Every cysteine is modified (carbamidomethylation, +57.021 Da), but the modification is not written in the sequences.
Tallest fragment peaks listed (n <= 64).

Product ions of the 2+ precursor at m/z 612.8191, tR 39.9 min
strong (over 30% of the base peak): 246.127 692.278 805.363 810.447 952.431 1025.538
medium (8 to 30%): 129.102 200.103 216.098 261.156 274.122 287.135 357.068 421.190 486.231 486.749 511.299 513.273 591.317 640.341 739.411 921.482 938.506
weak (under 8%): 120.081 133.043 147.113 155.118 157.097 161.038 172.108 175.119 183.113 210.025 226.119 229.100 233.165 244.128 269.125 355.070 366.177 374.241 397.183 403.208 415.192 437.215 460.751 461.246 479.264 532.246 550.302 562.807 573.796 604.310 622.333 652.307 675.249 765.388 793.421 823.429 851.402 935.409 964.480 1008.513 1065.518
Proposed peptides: {"[+43.0058]-GVSQAVEHINK": 0.90}
Modified residues: carbamylation on the N-terminus
Mass error: -1.8 ppm
Intensity explained: 47%
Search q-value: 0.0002
Order not fixed by the main ion series: none
What each peak is:
129.102  y1-H2O
147.113  y1
172.108  a2
200.103  b2
216.098  internal SQ
244.128  y2-NH3
261.156  y2
269.125  b3-H2O
287.135  b3
366.177  internal VEH
374.241  y3
397.183  b4-H2O
415.192  b4
437.215  internal AVEH
460.751  y8-H2O^2+
461.246  y8-NH3^2+
479.264  internal VEHI
486.231  b5
511.299  y4
513.273  y9^2+
562.807  y10^2+
604.310  precursor-NH3^2+
622.333  y5-H2O
640.341  y5
739.411  y6
793.421  y7-NH3
810.447  y7
851.402  b8
921.482  y8-NH3
938.506  y8
964.480  b9
1008.513  y9-NH3
1025.538  y9

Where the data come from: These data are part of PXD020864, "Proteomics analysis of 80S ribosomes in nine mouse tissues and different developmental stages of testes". This sample is of Mus musculus origin. Recorded for this sample: material: kidney; time: adult; extract: 80S ribosome (monosome) proteins. Protease for the digest: trypsin. The peptide ions were fragmented by HCD; the mass spectrometer was Orbitrap Fusion Lumos.